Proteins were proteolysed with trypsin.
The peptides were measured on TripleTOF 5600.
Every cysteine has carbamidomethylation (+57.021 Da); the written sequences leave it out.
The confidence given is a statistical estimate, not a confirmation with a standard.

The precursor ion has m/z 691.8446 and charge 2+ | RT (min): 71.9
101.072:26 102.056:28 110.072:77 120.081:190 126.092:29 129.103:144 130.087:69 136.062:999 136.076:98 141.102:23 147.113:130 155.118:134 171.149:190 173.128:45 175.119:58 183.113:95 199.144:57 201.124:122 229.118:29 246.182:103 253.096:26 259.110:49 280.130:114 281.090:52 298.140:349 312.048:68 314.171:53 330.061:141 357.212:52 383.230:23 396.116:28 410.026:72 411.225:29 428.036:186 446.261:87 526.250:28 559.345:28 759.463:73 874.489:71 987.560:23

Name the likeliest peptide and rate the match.
S[+79.9663]LDLDSIIAEVK, probability 99%

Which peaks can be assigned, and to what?
102.056 E immonium, 129.103 y1-H2O, 130.087 y1-NH3, 147.113 y1, 183.113 b2-H3PO4, 246.182 y2, 253.096 a2, 281.090 b2, 298.140 b3-H3PO4, 314.171 internal IAE, 357.212 y3-H2O, 396.116 b3, 411.225 b4-H3PO4, 446.261 y4, 526.250 b5-H3PO4, 559.345 y5, 759.463 y7, 874.489 y8